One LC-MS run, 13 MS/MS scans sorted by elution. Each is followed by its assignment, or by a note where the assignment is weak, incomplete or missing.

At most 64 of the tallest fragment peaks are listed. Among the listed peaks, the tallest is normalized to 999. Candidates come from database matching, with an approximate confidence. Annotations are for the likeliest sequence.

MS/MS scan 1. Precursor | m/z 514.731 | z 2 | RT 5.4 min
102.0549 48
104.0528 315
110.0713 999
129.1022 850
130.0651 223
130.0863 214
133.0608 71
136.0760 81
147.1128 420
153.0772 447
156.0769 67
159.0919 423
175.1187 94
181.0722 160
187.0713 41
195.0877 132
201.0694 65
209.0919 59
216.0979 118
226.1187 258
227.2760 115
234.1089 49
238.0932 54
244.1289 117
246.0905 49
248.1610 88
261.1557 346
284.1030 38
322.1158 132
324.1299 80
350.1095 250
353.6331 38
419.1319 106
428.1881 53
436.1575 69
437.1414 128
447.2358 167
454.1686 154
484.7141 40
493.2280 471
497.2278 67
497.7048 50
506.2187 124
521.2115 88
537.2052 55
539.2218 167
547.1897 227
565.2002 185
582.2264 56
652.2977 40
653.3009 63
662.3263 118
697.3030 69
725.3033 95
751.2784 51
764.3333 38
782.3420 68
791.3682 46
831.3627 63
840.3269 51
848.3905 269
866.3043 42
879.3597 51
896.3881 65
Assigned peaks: y1 +K at 147.11, y2 +N at 261.16, y3 +W at 447.24, y5 +SQ at 662.33, y6 +E at 791.37, y7 +G at 848.39, b1 +[Carbamyl]-H at 181.07, b2 +G at 238.09, b4 +ES at 454.17, b5 +Q at 582.23, y1-H2O at 129.10, y1-NH3 at 130.09, y2-NH3 at 244.13, y7-NH3 at 831.36, b4-H2O at 436.16, b5-NH3 at 565.20, b6-NH3 at 751.28, a1 at 153.08, p-NH3²⁺ at 506.22, int(GE) at 187.07, int(SQ) at 216.10, Imm-E at 102.05, Imm-H at 110.07, Imm-W at 159.09
Best hit: [Carbamyl]-HGESQWNK
Match confidence: 90%
Other candidates: none

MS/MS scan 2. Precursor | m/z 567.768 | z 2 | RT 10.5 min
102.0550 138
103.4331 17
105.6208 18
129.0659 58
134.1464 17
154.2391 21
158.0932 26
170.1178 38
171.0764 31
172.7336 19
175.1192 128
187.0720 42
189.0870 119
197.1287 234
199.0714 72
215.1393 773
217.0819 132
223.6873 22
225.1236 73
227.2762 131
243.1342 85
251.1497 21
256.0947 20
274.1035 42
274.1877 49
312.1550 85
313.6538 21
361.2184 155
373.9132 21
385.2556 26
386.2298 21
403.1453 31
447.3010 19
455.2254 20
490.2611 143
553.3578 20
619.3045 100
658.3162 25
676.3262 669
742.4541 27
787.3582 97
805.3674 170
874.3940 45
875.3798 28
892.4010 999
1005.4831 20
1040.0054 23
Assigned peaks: y1 +R at 175.12, y2 +V at 274.19, y3 +S at 361.22, y4 +E at 490.26, y5 +E at 619.30, y6 +G at 676.33, y7 +E at 805.37, y8 +S at 892.40, y9 +I at 1005.48, b2 +EI at 243.13, y1-NH3 at 158.09, y6-H2O at 658.32, y7-H2O at 787.36, y8-H2O at 874.39, y8-NH3 at 875.38, b2-H2O at 225.12, b3-H2O at 312.16, a1 at 102.06, a2 at 215.14, int(EG) at 187.07, int(SE-CO) at 189.09, int(SE-H2O) at 199.07, int(SE) at 217.08, int(SEG-H2O) at 256.09, int(SEG) at 274.10, int(SEGE) at 403.15
Best hit: EISEGEESVR
Match confidence: 99%
Other candidates: none

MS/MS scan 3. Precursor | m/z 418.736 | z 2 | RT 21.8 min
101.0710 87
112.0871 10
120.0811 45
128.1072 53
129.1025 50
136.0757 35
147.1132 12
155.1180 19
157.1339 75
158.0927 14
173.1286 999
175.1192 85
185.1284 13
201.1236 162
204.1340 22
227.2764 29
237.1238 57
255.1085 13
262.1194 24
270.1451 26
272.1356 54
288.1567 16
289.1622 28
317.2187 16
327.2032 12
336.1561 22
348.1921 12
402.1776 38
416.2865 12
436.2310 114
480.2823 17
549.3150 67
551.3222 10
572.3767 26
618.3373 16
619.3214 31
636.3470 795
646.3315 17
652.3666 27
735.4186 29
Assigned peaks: y1 +R at 175.12, y2 +N at 289.16, y3 +F at 436.23, y4 +I at 549.32, y5 +S at 636.35, y6 +V at 735.42, b2 +TV at 201.12, b3 +S at 288.16, y1-NH3 at 158.09, y2-NH3 at 272.14, y5-H2O at 618.34, y5-NH3 at 619.32, b3-H2O at 270.15, a2 at 173.13, int(FN) at 262.12, int(SIF) at 348.19, Imm-R-NH3 at 112.09, Imm-F at 120.08
Best hit: TVSIFNR
Match confidence: 99%
Other candidates: none

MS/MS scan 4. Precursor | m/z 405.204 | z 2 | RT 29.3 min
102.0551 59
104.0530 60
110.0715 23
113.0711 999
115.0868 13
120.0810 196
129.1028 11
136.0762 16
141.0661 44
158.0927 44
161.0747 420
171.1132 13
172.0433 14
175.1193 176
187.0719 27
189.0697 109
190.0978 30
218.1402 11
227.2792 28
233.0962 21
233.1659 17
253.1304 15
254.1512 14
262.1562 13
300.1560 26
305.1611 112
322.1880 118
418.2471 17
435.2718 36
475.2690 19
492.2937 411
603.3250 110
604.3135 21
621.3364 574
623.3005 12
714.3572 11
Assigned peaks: y1 +R at 175.12, y2 +F at 322.19, y3 +L at 435.27, y4 +G at 492.29, y5 +E at 621.34, b2 +GM at 189.07, y1-NH3 at 158.09, y2-NH3 at 305.16, y3-NH3 at 418.25, y4-NH3 at 475.27, y5-H2O at 603.33, y5-NH3 at 604.31, a2 at 161.07, int(GL) at 171.11, int(EG) at 187.07, int(EGL) at 300.16, Imm-E at 102.06, Imm-M at 104.05, Imm-F at 120.08
Best hit: GMEGLFR
Match confidence: 99%
Other candidates: none

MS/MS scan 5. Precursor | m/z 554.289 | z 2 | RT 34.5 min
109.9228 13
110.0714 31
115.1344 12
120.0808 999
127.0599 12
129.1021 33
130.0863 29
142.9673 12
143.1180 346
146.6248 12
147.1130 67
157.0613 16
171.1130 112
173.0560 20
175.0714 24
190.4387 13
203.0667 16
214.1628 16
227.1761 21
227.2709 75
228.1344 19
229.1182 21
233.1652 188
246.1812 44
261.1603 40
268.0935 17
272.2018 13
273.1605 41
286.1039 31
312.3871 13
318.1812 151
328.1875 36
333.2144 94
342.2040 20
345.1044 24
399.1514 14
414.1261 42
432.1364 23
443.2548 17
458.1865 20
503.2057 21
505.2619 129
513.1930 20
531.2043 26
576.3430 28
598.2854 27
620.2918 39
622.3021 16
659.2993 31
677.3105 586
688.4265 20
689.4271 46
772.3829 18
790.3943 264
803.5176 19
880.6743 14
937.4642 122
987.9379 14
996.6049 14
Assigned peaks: y1 +K at 147.11, y2 +V at 246.18, y3 +S at 333.21, y5 +GD at 505.26, y6 +D at 620.29, y7 +G at 677.31, y8 +L at 790.39, y9 +F at 937.46, b2 +GL at 171.11, b3 +F at 318.18, y1-H2O at 129.10, y1-NH3 at 130.09, y7-H2O at 659.30, y8-H2O at 772.38, a2 at 143.12, int(GD) at 173.06, int(DS-CO) at 175.07, int(DS) at 203.07, int(LF-CO) at 233.17, int(LF) at 261.16, int(GDGD) at 345.10, Imm-F at 120.08
Best hit: GLFLGDGDSVK
Match confidence: 99%
Other candidates: none

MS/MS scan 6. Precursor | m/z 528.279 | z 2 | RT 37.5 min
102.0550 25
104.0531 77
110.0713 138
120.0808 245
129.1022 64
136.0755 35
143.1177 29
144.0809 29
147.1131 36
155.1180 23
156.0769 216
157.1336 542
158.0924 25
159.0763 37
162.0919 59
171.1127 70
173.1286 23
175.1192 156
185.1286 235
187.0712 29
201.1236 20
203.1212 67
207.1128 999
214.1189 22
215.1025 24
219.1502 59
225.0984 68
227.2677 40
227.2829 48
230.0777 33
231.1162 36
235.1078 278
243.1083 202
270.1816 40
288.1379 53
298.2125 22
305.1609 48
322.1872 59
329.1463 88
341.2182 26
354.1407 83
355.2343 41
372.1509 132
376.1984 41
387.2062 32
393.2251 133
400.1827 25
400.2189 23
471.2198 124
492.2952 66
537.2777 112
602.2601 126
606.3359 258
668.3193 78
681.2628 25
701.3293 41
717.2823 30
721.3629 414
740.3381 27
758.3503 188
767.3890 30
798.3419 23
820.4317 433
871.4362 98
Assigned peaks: y1 +H at 156.08, y2 +S at 243.11, y3 +E at 372.15, y4 +V at 471.22, y5 +M at 602.26, y6 +V at 701.33, y7 +G at 758.35, y8 +I at 871.44, b2 +AI at 185.13, b3 +I at 298.21, b4 +G at 355.23, y2-H2O at 225.10, y3-H2O at 354.14, y7-H2O at 740.34, a2 at 157.13, int(IGV) at 270.18, int(GVM) at 288.14, int(GVMV) at 387.21, Imm-E at 102.06, Imm-M at 104.05, Imm-H at 110.07
Best hit: AIIGVMVESH
Match confidence: 90%
Other candidates: none

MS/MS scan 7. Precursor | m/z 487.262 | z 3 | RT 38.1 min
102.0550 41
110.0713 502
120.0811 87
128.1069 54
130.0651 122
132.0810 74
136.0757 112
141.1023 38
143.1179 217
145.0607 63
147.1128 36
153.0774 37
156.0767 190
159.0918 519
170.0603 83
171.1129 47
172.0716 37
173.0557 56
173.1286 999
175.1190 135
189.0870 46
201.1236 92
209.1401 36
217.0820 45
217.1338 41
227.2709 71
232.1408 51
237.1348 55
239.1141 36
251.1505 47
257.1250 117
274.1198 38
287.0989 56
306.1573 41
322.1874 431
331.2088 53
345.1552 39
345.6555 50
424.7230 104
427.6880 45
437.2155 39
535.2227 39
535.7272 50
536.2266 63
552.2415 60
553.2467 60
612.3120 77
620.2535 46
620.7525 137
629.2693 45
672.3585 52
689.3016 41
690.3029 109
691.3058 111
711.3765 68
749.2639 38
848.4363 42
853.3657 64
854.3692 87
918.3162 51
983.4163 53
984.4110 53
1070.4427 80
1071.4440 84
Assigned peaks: y1 +H at 156.08, y2 +T at 257.13, y6 at 612.31, y7 +V at 711.38, y8 +H at 848.44, y8²⁺ at 424.72, b2 +DG at 173.06, b3 +N at 287.10, y2-H2O at 239.11, a2 at 145.06, Imm-H at 110.07
Best hit: DGNVIIHVANGITH
Match confidence: 90%
Other candidates: none

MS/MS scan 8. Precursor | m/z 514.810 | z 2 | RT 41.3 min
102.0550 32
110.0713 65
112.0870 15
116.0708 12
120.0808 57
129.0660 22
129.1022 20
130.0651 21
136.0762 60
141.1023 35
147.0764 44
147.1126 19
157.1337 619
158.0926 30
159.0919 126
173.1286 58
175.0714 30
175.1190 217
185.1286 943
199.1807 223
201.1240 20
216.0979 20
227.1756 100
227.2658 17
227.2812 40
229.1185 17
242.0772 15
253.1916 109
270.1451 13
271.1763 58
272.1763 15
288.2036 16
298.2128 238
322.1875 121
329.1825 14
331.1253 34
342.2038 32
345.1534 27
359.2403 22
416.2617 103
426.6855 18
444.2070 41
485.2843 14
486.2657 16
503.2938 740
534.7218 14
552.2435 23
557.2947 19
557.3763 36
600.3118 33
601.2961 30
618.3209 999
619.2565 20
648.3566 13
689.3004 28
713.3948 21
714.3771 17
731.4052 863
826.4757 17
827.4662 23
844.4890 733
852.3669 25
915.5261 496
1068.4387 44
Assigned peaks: y1 +R at 175.12, y2 +L at 288.20, y3 +A at 359.24, y4 +G at 416.26, y5 +S at 503.29, y6 +D at 618.32, y7 +L at 731.41, y8 +L at 844.49, y9 +A at 915.53, b2 +IA at 185.13, b3 +L at 298.21, y1-NH3 at 158.09, y2-NH3 at 271.18, y5-H2O at 485.28, y5-NH3 at 486.27, y6-H2O at 600.31, y6-NH3 at 601.30, y7-H2O at 713.39, y7-NH3 at 714.38, y8-H2O at 826.48, y8-NH3 at 827.47, a2 at 157.13, int(GA) at 129.07, int(LL-CO) at 199.18, int(LD-CO) at 201.12, int(SGA) at 216.10, int(LL) at 227.18, int(LD) at 229.12, int(SGAL) at 329.18, int(DSGA) at 331.13, int(LLD) at 342.20, Imm-R-NH3 at 112.09
Best hit: IALLDSGALR
Match confidence: 99%
Other candidates: none

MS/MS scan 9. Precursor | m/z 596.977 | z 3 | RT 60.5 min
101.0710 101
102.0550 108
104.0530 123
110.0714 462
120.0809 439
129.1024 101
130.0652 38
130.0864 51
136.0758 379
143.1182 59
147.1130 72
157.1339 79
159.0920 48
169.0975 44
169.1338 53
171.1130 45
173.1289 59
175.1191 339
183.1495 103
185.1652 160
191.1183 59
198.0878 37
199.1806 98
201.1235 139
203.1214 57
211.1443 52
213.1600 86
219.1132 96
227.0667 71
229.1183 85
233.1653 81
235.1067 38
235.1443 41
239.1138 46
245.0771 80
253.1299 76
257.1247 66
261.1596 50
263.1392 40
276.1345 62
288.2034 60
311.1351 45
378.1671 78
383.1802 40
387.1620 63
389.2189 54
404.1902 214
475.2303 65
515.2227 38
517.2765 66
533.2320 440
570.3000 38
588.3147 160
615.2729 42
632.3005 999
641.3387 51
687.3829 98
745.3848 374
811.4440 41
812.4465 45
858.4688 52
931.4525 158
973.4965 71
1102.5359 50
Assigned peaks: y1 +R at 175.12, y3 +ND at 404.19, y4 +E at 533.23, y5 +V at 632.30, y6 +I at 745.38, y7 +L at 858.47, y8 +D at 973.50, y9 +E at 1102.54, b2 +IF at 261.16, b3 +Q at 389.22, b4 +Q at 517.28, b5 +A at 588.31, b6 +V at 687.38, b8 +ED at 931.45, y3-NH3 at 387.16, y4-H2O at 515.22, y5-NH3 at 615.27, b5-H2O at 570.30, a2 at 233.17, int(AV-CO) at 143.12, int(AV) at 171.11, int(IV-CO) at 185.17, int(VE-CO) at 201.12, int(IV) at 213.16, int(ED-H2O) at 227.07, int(VE) at 229.12, int(ED) at 245.08, int(QQ) at 257.12, int(FQ) at 276.13, int(FQQA) at 475.23, Imm-Q at 101.07, Imm-E at 102.06, Imm-F at 120.08
Best hit: IFQQAVEDLIVENDR
Match confidence: 99%
Other candidates: none

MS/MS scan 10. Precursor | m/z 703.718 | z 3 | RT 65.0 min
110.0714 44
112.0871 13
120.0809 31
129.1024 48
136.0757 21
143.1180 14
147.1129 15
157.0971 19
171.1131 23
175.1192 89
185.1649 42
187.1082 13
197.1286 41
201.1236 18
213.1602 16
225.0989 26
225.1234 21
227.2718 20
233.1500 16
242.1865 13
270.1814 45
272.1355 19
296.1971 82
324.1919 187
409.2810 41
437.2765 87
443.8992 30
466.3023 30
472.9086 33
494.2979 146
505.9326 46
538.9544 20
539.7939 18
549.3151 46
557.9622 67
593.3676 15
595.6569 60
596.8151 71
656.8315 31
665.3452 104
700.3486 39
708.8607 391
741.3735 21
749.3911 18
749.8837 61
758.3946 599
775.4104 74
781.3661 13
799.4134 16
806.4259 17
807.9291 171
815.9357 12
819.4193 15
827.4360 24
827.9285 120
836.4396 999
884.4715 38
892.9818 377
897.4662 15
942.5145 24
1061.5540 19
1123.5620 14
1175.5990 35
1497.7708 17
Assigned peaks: none made
Best hit: not identified

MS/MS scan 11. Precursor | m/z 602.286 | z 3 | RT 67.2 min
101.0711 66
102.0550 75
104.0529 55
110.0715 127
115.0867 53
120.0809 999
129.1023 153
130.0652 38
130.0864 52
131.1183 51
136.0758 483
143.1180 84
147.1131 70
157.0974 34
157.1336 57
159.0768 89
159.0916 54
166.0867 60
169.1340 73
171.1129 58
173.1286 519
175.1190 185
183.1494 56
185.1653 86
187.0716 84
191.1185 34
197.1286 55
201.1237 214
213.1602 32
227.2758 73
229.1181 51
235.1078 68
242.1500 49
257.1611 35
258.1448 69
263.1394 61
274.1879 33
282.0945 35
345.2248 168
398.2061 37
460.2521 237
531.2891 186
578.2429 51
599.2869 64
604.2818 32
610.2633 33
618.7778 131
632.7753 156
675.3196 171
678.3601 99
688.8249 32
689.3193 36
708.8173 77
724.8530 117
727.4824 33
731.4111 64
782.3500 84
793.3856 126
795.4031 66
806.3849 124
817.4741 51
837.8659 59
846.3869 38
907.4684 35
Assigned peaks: y1 +K at 147.11, y5 at 599.29, y7 +PV at 795.40, y7²⁺ at 398.21, b2 +VA at 171.11, y1-H2O at 129.10, y1-NH3 at 130.09, y7-CH4SO at 731.41, a2 at 143.12, a3 at 257.16, Imm-M at 104.05, Imm-F at 120.08
Best hit: VANMDNFFAPVFTM[Oxidation]GK
Match confidence: 30%
Other candidates: none

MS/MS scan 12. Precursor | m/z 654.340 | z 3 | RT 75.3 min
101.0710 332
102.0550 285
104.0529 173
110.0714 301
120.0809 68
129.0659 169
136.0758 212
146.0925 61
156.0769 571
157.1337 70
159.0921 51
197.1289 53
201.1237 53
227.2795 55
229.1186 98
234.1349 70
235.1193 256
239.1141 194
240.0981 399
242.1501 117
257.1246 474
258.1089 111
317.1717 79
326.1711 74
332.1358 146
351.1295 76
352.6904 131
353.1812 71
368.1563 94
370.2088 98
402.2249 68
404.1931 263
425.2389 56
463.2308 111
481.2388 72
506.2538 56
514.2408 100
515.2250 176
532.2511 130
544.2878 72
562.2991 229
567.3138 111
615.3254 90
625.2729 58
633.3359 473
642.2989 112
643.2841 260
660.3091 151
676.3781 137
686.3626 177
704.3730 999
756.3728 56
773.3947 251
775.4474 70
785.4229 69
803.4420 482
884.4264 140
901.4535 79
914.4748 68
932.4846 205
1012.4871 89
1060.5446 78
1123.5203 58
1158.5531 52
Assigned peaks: y1 +H at 156.08, y2 +T at 257.12, y2²⁺ at 129.07, y3 +F at 404.19, y4 +Q at 532.25, y5 +Q at 660.31, y6 +L at 773.39, y7 +Q at 901.45, y9 +EQ at 1158.55, b2 +HP at 235.12, b4 +DL at 463.23, b5 +V at 562.30, b6 +A at 633.34, b6²⁺ at 317.17, b7 +A at 704.37, b7²⁺ at 352.69, b8 +V at 803.44, b8²⁺ at 402.22, b9 +E at 932.48, b10 +Q at 1060.54, y2-H2O at 239.11, y4-H2O at 514.24, y4-NH3 at 515.23, y5-H2O at 642.30, y5-NH3 at 643.28, y6-NH3 at 756.37, y7-NH3 at 884.43, y8-NH3 at 1012.49, y8-H2O²⁺ at 506.25, b3-H2O at 332.14, b5-H2O at 544.29, b6-H2O at 615.33, b7-H2O at 686.36, b9-H2O at 914.47, a7 at 676.38, a8 at 775.45, int(DL-CO) at 201.12, int(DL) at 229.12, int(EQ-H2O) at 240.10, int(QL) at 242.15, int(EQ) at 258.11, int(PDL) at 326.17, int(QQL) at 370.21, int(PDLV) at 425.24, int(PDLVAA) at 567.31, Imm-Q at 101.07, Imm-E at 102.06, Imm-H at 110.07, Imm-F at 120.08
Best hit: HPDLVAAVEQQLQQFTH
Match confidence: 90%
Other candidates: none

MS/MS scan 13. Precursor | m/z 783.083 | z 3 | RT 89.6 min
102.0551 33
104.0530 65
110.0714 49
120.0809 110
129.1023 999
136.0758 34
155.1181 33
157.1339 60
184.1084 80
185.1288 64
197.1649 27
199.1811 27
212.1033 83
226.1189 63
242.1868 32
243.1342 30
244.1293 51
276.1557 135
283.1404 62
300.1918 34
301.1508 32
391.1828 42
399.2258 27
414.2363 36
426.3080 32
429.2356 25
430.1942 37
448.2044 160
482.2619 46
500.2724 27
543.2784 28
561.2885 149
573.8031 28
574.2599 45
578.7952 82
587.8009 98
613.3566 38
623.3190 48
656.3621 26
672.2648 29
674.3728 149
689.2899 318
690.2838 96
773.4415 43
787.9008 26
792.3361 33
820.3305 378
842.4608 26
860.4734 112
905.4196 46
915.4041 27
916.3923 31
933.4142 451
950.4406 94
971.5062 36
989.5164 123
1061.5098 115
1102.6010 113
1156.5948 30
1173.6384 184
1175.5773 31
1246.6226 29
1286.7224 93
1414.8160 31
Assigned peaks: y2 +KE at 276.16, y3 +D at 391.18, y4 +G at 448.20, y5 +L at 561.29, y6 +L at 674.37, y7 +V at 773.44, y8 +S at 860.47, y9 +E at 989.52, y10 +L at 1102.60, y11 +A at 1173.64, y12 +I at 1286.72, y13 +K at 1414.82, b2 +QT[Dehydrated] at 212.10, b5 +TFN at 574.26, b6 +D at 689.29, b7 +M at 820.33, b8 +I at 933.41, b9 +K at 1061.51, b10²⁺ +I at 587.80, b11²⁺ +A at 623.32, b14²⁺ +LES at 787.90, y4-H2O at 430.19, y5-H2O at 543.28, y6-H2O at 656.36, y8-H2O at 842.46, y9-H2O at 971.51, b6-NH3 at 672.26, b8-H2O at 915.40, b8-NH3 at 916.39, b10-H2O²⁺ at 578.80, a2 at 184.11, a7 at 792.34, a8 at 905.42, int(IA-CO) at 157.13, int(IA) at 185.13, int(IK) at 242.19, int(LE) at 243.13, int(DK) at 244.13, int(SVL) at 300.19, int(GDK) at 301.15, int(LLGD) at 399.23, int(LGDK) at 414.24, int(IKIA) at 426.31, int(LESV) at 429.24, Imm-E at 102.06, Imm-M at 104.05, Imm-F at 120.08
Best hit: QT[Dehydrated]TFNDMIKIALESVLLGDKE
Match confidence: 35%
Other candidates: QTT[Dehydrated]FNDMIKIALESVLLGDKE, probability 25%; QTTFND[Dehydrated]MIKIALESVLLGDKE, probability 25%
Same sequence; the site is what is uncertain.

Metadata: Proteolysis was carried out with trypsin. How were the ions fragmented? By HCD.